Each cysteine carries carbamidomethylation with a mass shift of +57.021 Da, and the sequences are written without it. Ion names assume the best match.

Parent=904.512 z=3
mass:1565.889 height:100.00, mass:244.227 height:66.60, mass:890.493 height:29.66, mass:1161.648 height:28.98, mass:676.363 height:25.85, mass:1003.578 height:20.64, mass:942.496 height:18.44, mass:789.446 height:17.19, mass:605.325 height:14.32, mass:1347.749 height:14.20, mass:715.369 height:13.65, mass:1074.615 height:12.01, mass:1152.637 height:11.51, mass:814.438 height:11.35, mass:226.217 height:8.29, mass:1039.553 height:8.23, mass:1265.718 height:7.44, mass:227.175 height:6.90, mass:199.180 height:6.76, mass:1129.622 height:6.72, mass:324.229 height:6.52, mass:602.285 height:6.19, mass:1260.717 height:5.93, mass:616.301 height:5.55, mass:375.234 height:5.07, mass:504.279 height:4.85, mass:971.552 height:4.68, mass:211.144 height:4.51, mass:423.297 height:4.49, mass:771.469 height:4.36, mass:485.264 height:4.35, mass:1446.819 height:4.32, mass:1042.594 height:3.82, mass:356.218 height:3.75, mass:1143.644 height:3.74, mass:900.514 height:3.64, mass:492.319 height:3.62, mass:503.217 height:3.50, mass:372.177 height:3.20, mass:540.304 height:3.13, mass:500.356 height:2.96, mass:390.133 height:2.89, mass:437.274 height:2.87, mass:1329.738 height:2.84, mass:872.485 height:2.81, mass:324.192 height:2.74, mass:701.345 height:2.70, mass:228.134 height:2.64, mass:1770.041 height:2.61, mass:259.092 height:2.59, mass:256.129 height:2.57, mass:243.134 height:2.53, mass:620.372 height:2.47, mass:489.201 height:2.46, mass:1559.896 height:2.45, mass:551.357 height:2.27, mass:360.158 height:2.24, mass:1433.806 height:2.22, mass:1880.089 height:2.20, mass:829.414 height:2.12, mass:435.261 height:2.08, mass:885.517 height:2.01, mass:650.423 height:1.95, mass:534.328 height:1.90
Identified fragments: 375.234 y3, 504.279 y4, 605.325 y5, 676.363 y6, 789.446 y7, 890.493 y8, 1003.578 y9, 1074.615 y10, 1161.648 y11, 1260.717 y12, 1347.749 y13, 1446.819 y14, 1559.896 y15, 1770.041 y17, 885.517 y17(2+), 227.175 b2, 356.218 b3, 485.264 b4, 616.301 b5, 715.369 b6, 814.438 b7, 942.496 b8, 1039.553 b9, 1152.637 b10, 1265.718 b11, 872.485 y8-H2O, 1143.644 y11-H2O, 1329.738 y13-H2O, 1880.089 y18-H2O, 1433.806 b13-H2O, 199.180 a2, 211.144 int. PL, 228.134 int. VQ, 243.134 int. LE, 259.092 int. EE, 324.229 int. PLL, 360.158 int. EMV, 372.177 int. LEE, 390.133 int. EEM, 423.297 int. PLLV, 489.201 int. EEMV, 503.217 int. LEEM
Best candidate: ILEEMVVQPLLVSVSALTLATETVR
Estimated probability: 99%
Modifications: none
Elemental formula: C121H211N29O38S
Cleavages seen: 21 of 24
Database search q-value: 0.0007
Taxon: Mus musculus
Neutral mass: 2710.514 Da
Cleavage: one end was not made by the enzyme
Order taken from the database: T23-R25

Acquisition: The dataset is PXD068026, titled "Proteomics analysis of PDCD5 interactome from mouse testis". Source organism: Mus musculus. Sample conditions: material: testis; genotype: wild type; extract: PDCD5 immunoprecipitate. The digestion used trypsin. The instrument was Q Exactive Plus. Processing: isotope clusters collapsed and converted to charge 1; other peaks left as measured.